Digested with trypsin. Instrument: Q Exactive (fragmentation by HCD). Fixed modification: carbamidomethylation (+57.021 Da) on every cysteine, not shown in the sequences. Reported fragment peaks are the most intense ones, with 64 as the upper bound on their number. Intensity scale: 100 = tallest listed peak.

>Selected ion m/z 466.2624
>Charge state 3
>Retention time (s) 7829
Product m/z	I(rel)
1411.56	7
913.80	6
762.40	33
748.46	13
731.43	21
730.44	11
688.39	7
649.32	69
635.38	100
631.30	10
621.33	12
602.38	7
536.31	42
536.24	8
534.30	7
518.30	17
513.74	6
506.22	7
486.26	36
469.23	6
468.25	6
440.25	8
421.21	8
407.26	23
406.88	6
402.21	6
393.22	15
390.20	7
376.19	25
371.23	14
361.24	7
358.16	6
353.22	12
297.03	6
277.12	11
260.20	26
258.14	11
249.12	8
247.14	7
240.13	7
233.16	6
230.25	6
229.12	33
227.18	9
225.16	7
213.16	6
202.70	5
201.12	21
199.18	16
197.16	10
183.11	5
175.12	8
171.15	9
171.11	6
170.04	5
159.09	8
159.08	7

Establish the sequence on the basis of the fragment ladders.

With m/z 466.2624 and charge 3+, the precursor has a neutral mass of 1395.765 Da.

y ions read from the C-terminal end; the starting point is water plus a proton (19.018):
y2 260.20: +241.18 = a gap that may be K + L/I (this step gives no order)
y3 407.26: +147.06 = F
y4 536.31: +129.05 = E
y5 635.38: +99.07 = V
y6 748.46: +113.08 = L/I
Beyond the last y ion, up to the whole peptide (MH+): 648.31 = an unread stretch

Here is the b series, read from the N-terminus and starting from a proton (1.007):
b2 258.14: +257.13 = a gap that may be A + W, or E + K, or R + T (this step gives no order)
b3 371.23: +113.09 = L/I
b4 486.26: +115.03 = D
b5 649.32: +163.06 = Y
b6 762.40: +113.08 = L/I

Result: [257.13]LDYLVEF[241.18], incomplete where a mass is shown. Leu and Ile weigh the same, so both are written L.

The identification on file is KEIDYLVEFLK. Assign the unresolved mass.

- KE: calculated 257.138, observed 257.13
- LK: calculated 241.179, observed 241.18
The peptide's calculated mass is 1395.765 Da.

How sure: confident
Ion assignments:
260.20: y2
407.26: y3
536.31: y4
635.38: y5
748.46: y6
258.14: b2
371.23: b3
486.26: b4
649.32: b5
762.40: b6
518.30: y4-H2O
731.43: y6-NH3
240.13: b2-H2O
353.22: b3-H2O
468.25: b4-H2O
469.23: b4-NH3
631.30: b5-H2O
621.33: a5
201.12: int(ID-CO)
213.16: int(LV)
229.12: int(ID)
249.12: int(EF-CO)
277.12: int(EF)
358.16: int(EID)
376.19: int(VEF)
390.20: int(EFL)